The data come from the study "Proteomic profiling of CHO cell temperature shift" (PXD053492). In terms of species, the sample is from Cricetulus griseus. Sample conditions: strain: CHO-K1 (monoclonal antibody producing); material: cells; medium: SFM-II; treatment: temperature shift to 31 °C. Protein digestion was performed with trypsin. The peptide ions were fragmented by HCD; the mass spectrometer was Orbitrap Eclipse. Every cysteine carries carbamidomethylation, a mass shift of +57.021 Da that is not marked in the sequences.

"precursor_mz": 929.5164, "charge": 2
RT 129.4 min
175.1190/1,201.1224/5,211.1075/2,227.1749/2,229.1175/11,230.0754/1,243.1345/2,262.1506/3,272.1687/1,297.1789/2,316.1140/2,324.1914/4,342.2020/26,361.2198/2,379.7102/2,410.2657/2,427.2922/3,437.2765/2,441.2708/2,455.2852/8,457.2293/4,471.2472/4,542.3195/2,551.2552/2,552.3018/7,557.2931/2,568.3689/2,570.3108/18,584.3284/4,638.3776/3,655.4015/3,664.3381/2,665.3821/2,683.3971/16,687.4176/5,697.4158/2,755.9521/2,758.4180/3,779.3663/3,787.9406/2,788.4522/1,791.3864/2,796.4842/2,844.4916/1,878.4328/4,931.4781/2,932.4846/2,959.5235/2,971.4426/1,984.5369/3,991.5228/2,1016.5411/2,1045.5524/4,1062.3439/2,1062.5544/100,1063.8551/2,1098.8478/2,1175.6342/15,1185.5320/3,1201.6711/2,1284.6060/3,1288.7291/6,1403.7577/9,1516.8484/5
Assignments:
175.1190 y1
262.1506 y2
361.2198 y3
687.4176 y6
1062.5544 y9
1175.6342 y10
1288.7291 y11
1403.7577 y12
1516.8484 y13
229.1175 b2
342.2020 b3
455.2852 b4
570.3108 b5
683.3971 b6
796.4842 b7
211.1075 b2-H2O
324.1914 b3-H2O
437.2765 b4-H2O
552.3018 b5-H2O
665.3821 b6-H2O
201.1224 a2
427.2922 a4
542.3195 a5
655.4015 a6
227.1749 internal IL
230.0754 internal DN
441.2708 internal VILD
Best candidate: EVILDLIPYDNIVVSR (confidence 0.99)
Formula: C85H140N20O26
Calculated mass: 1857.0248 Da
Error: -3.5 ppm
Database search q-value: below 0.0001
Protein match: Sulfhydryl oxidase (Qsox2, A0A8C2MNR9)
Residues: 216-231
Taxon: Cricetulus griseus
Neutral mass: 1857.018 Da
Residues the ladder does not order: E1-V2, P8-D10, N11-V13